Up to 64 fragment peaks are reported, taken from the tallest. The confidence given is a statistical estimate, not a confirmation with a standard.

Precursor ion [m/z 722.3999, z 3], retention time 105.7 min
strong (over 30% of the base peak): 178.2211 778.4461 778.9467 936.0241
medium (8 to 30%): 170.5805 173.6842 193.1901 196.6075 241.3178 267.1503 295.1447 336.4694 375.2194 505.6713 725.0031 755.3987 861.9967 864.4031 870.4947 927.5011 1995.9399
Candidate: FFMAIPFIRPLRDWLSR (60%)
Peak annotations:
a2	267.1503
b2	295.1447
y12++	778.4461
y12++ iso1	778.9467
y14-NH3++	861.9967
y14++	870.4947
y7-H2O	927.5011
y15++	936.0241

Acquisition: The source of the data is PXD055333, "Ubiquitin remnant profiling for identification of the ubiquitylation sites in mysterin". This one is from Homo sapiens. Experimental condition: strain: HEK293T; material: cells; genotype: mysterin RING finger and RZ finger mutant (H4014N/H4509A) overexpression; extract: K-ε-GG ubiquitin remnant peptide enrichment. Peptides were generated by digestion with trypsin. Measured on Orbitrap Fusion Lumos (HCD).